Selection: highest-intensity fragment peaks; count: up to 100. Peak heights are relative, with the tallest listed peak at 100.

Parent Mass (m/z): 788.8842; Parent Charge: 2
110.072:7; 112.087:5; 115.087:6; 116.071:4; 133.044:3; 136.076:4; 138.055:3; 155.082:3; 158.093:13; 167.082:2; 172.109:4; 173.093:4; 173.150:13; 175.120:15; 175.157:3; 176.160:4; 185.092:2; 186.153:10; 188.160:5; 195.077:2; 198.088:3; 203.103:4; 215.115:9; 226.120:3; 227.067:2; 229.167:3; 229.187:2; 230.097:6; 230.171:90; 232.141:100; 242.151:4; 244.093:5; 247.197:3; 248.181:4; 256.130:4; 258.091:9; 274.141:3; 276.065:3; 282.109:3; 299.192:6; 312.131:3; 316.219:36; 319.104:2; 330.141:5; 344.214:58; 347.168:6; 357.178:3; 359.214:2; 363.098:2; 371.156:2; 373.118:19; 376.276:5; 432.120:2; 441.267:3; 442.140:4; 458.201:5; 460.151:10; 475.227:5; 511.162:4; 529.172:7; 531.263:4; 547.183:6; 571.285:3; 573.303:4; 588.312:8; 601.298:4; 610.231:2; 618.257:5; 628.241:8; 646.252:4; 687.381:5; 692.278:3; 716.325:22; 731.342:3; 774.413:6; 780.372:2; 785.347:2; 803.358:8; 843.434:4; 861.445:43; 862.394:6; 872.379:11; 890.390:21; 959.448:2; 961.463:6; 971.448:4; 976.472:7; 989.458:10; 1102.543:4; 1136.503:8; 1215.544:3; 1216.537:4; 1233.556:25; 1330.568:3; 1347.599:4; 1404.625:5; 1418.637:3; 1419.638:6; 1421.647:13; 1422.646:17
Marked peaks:
mz,ion
175.120,y1 +R
232.141,y2 +G
347.168,y3 +D
475.227,y4 +Q
588.312,y5 +L
687.381,y6 +V
774.413,y7 +S
861.445,y8 +S
976.472,y9 +N[Deamidated]
1136.503,y10 +C[Carbamidomethyl]
1233.556,y11 +P
344.214,b1 +[TMT6plex]-N
441.267,b2 +P
601.298,b3 +C[Carbamidomethyl]
716.325,b4 +N[Deamidated]
803.358,b5 +S
890.390,b6 +S
989.458,b7 +V
1102.543,b8 +L
158.093,y1-NH3
215.115,y2-NH3
330.141,y3-NH3
458.201,y4-NH3
571.285,y5-NH3
843.434,y8-H2O
959.448,y9-NH3
1215.544,y11-H2O
1216.537,y11-NH3
785.347,b5-H2O
872.379,b6-H2O
971.448,b7-H2O
316.219,a1
573.303,a3
862.394,a6
961.463,a7
780.372,precursor-NH3^2
230.097,internal PC[Carbamidomethyl]-CO
242.151,internal LQ
244.093,internal QD
256.130,internal SSV-H2O
258.091,internal PC[Carbamidomethyl]
274.141,internal SSV
276.065,internal C[Carbamidomethyl]N[Deamidated]
357.178,internal LQD
363.098,internal C[Carbamidomethyl]N[Deamidated]S
373.118,internal PC[Carbamidomethyl]N[Deamidated]
460.151,internal PC[Carbamidomethyl]N[Deamidated]S
547.183,internal PC[Carbamidomethyl]N[Deamidated]SS
646.252,internal PC[Carbamidomethyl]N[Deamidated]SSV
112.087,Imm-R-NH3
133.044,Imm-C(cam)
230.171,cleaved tag
Rank 1: [TMT6plex]-NPC[Carbamidomethyl]N[Deamidated]SSVLQDGR (very high)
Modifications: a TMT 6/10/11-plex tag on the N-terminus, carbamidomethylation on C3 and deamidation on N4 | Calculated monoisotopic mass: 1575.7514 Da | Explained intensity: 75% | Cleavages seen: 11 of 11 | Source protein: Adenylate cyclase type 9 (Adcy9, P51830) | Location: 961-972 | Taxon: Mus musculus | Precursor neutral mass: 1575.754 Da

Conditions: The sample material stems from Mus musculus. Experimental condition: strain: C57BL/6J; material: pancreatic islets.